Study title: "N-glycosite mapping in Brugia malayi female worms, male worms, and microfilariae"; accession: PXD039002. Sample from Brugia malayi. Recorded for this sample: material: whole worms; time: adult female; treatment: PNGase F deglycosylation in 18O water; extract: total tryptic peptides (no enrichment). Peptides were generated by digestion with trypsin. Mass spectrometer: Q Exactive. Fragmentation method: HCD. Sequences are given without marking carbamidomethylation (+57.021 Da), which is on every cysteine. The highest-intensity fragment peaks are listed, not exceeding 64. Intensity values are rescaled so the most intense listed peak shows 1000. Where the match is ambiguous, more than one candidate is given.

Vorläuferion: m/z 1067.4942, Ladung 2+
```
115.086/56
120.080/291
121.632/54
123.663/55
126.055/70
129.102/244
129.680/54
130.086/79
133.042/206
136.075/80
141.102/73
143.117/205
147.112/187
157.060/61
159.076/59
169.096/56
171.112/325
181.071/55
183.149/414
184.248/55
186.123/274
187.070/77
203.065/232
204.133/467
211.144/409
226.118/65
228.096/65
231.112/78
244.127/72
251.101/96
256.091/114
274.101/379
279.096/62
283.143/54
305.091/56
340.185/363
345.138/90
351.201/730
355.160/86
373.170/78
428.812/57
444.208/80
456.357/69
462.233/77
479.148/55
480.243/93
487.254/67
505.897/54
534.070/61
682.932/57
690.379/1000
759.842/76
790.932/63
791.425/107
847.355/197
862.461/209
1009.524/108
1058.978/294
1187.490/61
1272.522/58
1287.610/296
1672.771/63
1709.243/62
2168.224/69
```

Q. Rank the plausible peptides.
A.
1. VASDACSGVDYFATPLEFGK - almost certain, 99%

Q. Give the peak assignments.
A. {"y1 +K": 147.112, "y2 +G": 204.133, "y3 +F": 351.201, "y4 +E": 480.243, "y6 +PL": 690.379, "y7 +T": 791.425, "y8 +A": 862.461, "y9 +F": 1009.524, "y11 +DY": 1287.610, "b2 +VA": 171.112, "b4 +SD": 373.170, "b5 +A": 444.208, "b9": 847.355, "b12 +DYF": 1272.522, "y1-H2O": 129.102, "y1-NH3": 130.086, "y2-H2O": 186.123, "y4-H2O": 462.233, "y15-H2O": 1672.771, "b4-H2O": 355.160, "a2": 143.117, "precursor-NH3^2+": 1058.978, "internal-AS": 159.076, "internal-PL-CO": 183.149, "internal-DA": 187.070, "internal-SD": 203.065, "internal-PL": 211.144, "internal-SGV-H2O": 226.118, "internal-SGV": 244.127, "internal-DY-CO": 251.101, "internal-ASD-H2O": 256.091, "internal-ASD": 274.101, "internal-DY": 279.096, "internal-CSG": 305.091, "internal-PLE": 340.185, "internal-ASDA": 345.138, "internal-PLEF": 487.254, "imm. F": 120.080, "imm. C(cam)": 133.042, "imm. Y": 136.075}

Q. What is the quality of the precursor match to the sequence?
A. m/z (calc) = 1067.4935; error = +0.6 ppm.

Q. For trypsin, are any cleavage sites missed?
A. There are none.

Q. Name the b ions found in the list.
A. b2, b4, b5, b9 and b12.

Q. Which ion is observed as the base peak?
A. m/z 690.379 represents y6, namely the last 6 residues (PLEFGK), charge 1+.